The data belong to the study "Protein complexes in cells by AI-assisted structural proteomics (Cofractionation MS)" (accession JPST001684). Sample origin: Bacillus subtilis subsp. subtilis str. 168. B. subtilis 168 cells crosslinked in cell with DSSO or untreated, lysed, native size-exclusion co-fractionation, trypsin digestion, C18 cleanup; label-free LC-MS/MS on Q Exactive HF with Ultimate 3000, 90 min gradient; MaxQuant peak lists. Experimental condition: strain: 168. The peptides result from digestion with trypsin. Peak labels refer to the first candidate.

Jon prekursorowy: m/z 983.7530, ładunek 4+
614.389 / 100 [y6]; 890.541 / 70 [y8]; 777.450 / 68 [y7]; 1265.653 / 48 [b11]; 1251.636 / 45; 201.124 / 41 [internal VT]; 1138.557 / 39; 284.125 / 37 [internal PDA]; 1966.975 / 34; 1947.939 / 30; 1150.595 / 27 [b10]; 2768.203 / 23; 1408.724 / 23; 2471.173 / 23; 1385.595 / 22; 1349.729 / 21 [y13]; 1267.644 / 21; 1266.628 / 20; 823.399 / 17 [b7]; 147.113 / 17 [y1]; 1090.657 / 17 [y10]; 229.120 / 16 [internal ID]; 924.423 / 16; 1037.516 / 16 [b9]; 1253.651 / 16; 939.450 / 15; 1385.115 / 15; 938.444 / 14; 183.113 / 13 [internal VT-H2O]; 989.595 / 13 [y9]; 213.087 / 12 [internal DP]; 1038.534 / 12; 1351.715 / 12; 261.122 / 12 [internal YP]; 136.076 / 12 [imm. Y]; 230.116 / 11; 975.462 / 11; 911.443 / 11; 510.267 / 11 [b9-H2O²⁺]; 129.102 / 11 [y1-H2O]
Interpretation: RHMQNGVTLIDPM[Oxidation]NTYISPDAVIGSDTVIYPGTVIK [highly likely]
Mods: oxidation on M13 | Elemental formula: C173H279N45O55S2 | Calculated mass: 3930.9860 Da | Mass error: -0.8 ppm | Cleavages seen: 11 of 35 | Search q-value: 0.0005 | Protein's organism: Bacillus subtilis | Order not fixed by the main ion series: R1-V7, T8-L9, P12-I23, G24-D26, P31-I35